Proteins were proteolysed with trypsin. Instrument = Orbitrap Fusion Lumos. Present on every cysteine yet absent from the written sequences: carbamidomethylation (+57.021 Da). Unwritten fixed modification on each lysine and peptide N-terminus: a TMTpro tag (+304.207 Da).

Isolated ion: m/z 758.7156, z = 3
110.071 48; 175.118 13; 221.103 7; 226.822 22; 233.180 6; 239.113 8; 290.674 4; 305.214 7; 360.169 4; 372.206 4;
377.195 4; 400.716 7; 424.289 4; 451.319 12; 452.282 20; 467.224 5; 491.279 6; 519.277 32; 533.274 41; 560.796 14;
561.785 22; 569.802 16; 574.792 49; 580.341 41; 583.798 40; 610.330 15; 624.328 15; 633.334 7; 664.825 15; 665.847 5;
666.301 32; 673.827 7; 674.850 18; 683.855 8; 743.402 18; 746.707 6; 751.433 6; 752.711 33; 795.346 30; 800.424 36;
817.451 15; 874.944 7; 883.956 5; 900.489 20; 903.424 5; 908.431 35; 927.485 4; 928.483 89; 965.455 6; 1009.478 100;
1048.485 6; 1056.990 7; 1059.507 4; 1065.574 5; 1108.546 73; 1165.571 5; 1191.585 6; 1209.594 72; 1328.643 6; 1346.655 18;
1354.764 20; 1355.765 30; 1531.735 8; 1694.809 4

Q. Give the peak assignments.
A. y1+ (175.118) | y3+ (377.195) | y6+ (666.301) | y7+ (795.346) | y8+ (908.431) | y9+ (1009.478) | y10+ (1108.546) | y11+ (1209.594) | y12+ (1346.655) | y12++ (673.827) | y14+ (1531.735) | y15+ (1694.809) | b1+ (452.282) | b2+ (580.341) | b3+ (743.402) | b4+ (800.424) | b5+ (928.483) | b6++ (533.274) | b7++ (583.798) | b8++ (633.334) | b9++ (683.855) | b13++ (883.956) | y3-NH3+ (360.169) | y11-H2O+ (1191.585) | y12-H2O+ (1328.643) | y12-H2O++ (664.825) | y16-NH3++ (903.424) | b7-H2O++ (574.792) | b8-H2O++ (624.328) | b9-H2O++ (674.850) | b13-H2O++ (874.944) | a1+ (424.289) | a5+ (900.489) | parent-H2O+++ (752.711) | int HT-H2O (221.103) | int HT (239.113) | imm(H) (110.071) | intact tag (305.214)

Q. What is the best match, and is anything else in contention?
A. FQYGQHTVTLETGMMAR [99%]

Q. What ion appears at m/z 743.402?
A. The peak at m/z 743.402 is assigned to b3+, which represents the first 3 residues (FQY), charge 1+.

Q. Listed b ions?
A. b1, b2, b3, b4, b5, b6, b7, b8, b9 and b13.